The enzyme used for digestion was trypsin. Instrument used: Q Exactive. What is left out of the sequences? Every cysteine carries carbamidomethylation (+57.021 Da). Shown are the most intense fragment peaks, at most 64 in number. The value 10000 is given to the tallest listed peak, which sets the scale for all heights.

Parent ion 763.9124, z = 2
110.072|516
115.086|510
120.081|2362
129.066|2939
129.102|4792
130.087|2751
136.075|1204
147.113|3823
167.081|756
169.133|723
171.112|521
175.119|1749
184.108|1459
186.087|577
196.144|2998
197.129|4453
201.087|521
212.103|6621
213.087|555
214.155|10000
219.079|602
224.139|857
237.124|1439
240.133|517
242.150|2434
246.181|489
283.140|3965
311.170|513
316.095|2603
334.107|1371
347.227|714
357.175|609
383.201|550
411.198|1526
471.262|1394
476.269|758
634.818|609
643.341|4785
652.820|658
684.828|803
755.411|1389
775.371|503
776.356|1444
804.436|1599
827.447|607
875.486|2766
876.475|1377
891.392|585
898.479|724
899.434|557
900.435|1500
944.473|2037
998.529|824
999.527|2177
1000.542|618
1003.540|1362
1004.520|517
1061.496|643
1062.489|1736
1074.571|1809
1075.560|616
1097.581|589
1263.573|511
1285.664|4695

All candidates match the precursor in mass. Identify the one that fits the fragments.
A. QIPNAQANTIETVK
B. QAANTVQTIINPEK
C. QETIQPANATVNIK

Answer: A

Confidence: 99%
What each peak is: 214.16 = a2, 129.10 = y1-18, 643.34 = y12^2, 1285.66 = y12, 283.14 = PNA internal, 147.11 = y1, 875.49 = y8, 130.09 = y1-17, 242.15 = b2, 1074.57 = y10, 804.44 = y7, 411.20 = PNAQ internal, 755.41 = precursor-17^2, 1003.54 = y9, 224.14 = b2-18, 476.27 = y4, 347.23 = y3, 634.82 = y12-17^2, 246.18 = y2